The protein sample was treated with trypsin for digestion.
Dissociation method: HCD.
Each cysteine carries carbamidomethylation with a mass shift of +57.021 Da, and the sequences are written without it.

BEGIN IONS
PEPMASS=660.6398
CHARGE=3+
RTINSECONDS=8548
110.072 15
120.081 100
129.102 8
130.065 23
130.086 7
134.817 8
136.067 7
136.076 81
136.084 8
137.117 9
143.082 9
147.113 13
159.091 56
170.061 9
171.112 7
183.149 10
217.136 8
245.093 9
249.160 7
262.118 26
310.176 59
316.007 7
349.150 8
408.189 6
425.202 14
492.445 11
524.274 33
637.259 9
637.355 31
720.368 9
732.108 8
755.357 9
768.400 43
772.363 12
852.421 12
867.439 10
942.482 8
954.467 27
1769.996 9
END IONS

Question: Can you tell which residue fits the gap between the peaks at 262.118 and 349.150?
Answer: The match is serine (S): gap 87.032, residue mass 87.032.

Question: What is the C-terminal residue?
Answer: K, that is, lysine.

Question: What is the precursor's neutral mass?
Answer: It is 1978.898 Da, since (m/z − 1.00728) × 3 gives that value.

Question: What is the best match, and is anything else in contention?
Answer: FNSGTYNNQWMIVDYK
Probability correct: 99%

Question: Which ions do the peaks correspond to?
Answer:
* 120.08 = imm. F
* 136.08 = imm. Y
* 310.18 = y2
* 159.09 = imm. W
* 768.40 = y6
* 524.27 = y4
* 637.36 = y5
* 954.47 = y7
* 262.12 = b2
* 425.20 = y3
* 147.11 = y1
* 245.09 = b2-17
* 129.10 = y1-18
* 349.15 = b3
* 130.09 = y1-17

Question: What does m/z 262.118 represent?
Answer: Ion: b2. m/z: 262.118. Corresponds to the first 2 residues (FN), charge 1+.

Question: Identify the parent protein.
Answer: Putative phospholipase B-like 2 (PLBD2, Q8NHP8), residues 369 to 384.

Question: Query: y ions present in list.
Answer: y1, y2, y3, y4, y5, y6 and y7.